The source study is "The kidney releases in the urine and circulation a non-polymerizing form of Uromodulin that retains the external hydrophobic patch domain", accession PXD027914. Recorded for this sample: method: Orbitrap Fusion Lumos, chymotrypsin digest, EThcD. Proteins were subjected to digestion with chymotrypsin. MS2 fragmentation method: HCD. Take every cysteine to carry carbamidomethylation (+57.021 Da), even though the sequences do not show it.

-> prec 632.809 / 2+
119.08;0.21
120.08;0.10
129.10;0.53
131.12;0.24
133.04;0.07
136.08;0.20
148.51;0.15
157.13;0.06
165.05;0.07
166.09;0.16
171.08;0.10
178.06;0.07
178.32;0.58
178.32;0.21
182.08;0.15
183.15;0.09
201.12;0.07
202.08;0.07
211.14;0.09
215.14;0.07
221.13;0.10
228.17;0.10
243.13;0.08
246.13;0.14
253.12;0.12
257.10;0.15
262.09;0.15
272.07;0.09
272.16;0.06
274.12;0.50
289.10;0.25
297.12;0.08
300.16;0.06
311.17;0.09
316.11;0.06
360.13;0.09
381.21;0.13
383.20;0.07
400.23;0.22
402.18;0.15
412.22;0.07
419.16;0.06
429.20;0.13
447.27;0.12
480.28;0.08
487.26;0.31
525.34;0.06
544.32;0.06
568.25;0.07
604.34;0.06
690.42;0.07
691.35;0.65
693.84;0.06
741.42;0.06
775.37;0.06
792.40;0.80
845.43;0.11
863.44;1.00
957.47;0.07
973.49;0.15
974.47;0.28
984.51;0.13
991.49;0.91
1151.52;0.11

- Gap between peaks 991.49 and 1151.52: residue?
  Measured gap 160.03 versus residue mass 160.03: a match to cysteine (C) with carbamidomethylation.

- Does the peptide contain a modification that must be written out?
  Nope.

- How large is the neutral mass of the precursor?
  From (m/z − 1.00728) × 2 we get 1263.603 Da.

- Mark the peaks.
  120.08: F immonium | 133.04: C(cam) immonium | 246.13: a2 | 274.12: b2 | 289.10: int. CQ | 360.13: int. CQA | 383.20: y3-NH3 | 400.23: y3 | 402.18: b3 | 487.26: y4 | 691.35: y6 | 775.37: y7-NH3 | 792.40: y7 | 845.43: y8-H2O | 863.44: y8 | 973.49: y9-H2O | 974.47: y9-NH3 | 991.49: y9 | 1151.52: y10

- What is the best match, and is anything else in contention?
  ICQATGFSPRQ (high, 99%)

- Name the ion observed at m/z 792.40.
  Assignment for m/z 792.40: y7, i.e. the last 7 residues (TGFSPRQ), charge 1+.

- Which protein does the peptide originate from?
  Immunoglobulin heavy constant mu (IGHM, P01871), residues 133 to 143 (other genes whose proteins hold it: 1).